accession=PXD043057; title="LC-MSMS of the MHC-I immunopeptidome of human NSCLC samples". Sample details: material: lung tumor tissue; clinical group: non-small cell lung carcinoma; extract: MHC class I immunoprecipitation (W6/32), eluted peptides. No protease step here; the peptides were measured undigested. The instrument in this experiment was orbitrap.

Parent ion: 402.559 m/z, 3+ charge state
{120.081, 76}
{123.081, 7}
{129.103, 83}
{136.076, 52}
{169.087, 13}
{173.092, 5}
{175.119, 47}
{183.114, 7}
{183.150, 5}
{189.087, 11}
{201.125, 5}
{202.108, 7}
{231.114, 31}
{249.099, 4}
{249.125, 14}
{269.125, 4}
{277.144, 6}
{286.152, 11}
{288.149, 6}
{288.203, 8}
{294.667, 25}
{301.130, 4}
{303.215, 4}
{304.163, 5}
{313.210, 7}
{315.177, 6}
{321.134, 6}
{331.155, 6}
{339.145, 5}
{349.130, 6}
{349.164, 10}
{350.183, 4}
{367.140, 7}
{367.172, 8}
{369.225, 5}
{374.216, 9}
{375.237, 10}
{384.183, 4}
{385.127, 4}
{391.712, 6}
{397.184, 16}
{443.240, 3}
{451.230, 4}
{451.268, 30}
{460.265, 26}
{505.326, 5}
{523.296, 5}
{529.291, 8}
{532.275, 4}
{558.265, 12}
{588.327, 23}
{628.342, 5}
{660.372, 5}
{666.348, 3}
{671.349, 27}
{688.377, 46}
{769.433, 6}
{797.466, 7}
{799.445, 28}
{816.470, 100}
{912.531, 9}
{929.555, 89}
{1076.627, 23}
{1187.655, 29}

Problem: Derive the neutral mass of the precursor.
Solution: 1204.655 Da, found by subtracting 1.00728 from the m/z and multiplying the difference by 3.

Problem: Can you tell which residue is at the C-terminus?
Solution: Arginine (R).

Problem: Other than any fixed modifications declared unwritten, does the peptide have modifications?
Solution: None.

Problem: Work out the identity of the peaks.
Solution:
* 120.08 = Imm-F
* 175.12 = y1
* 249.13 = a2
* 286.15 = y2-H2O
* 288.15 = y4^2
* 304.16 = y2
* 443.24 = y3-NH3
* 460.27 = y3
* 558.27 = y4-NH3
* 671.35 = y5-NH3
* 688.38 = y5
* 799.45 = y6-NH3
* 816.47 = y6
* 912.53 = y7-NH3
* 929.56 = y7
* 1076.63 = y8

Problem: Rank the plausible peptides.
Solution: EFLKLDRER
P(correct): 0.99
Not ruled out: none